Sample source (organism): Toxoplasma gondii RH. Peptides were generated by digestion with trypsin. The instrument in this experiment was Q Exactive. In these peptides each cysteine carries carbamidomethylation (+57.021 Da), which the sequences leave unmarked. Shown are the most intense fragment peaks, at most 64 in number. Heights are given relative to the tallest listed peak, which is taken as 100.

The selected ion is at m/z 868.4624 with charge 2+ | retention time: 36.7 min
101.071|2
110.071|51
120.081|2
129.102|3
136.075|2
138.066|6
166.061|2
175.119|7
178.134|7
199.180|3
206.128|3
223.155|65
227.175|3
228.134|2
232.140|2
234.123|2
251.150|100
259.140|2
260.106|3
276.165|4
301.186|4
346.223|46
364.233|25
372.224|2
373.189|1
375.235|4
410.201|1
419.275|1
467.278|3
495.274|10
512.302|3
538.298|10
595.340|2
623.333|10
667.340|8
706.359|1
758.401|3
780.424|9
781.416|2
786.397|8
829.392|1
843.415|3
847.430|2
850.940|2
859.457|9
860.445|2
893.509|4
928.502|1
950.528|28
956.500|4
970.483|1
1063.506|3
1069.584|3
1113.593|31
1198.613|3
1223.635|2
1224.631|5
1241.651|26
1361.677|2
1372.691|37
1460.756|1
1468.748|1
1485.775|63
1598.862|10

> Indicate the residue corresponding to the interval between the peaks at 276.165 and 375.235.
Spacing 99.070 -> valine (V), residue mass 99.068.

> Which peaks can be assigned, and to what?
175.119 y1 +R
276.165 y2 +T
375.235 y3 +V
538.298 y4 +Y
667.340 y5 +E
780.424 y6 +I
893.509 y7 +L
950.528 y8 +G
1113.593 y9 +Y
1241.651 y10 +Q
1372.691 y11 +M
1485.775 y12 +L
1598.862 y13 +L
251.150 b2 +HL
364.233 b3 +L
495.274 b4 +M
623.333 b5 +Q
786.397 b6 +Y
843.415 b7 +G
956.500 b8 +L
1069.584 b9 +I
1460.756 b12 +EYV
259.140 y2-NH3
1223.635 y10-H2O
1224.631 y10-NH3
1468.748 y12-NH3
346.223 b3-H2O
223.155 a2
467.278 a4
595.340 a5
758.401 a6
928.502 a8
859.457 precursor-H2O²⁺
199.180 internal LL-CO
227.175 internal LL
260.106 internal MQ
373.189 internal LMQ
101.071 Q immonium
110.071 H immonium
136.075 Y immonium

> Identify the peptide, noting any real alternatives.
HLLMQYGLIEYVTR (confidence 99%)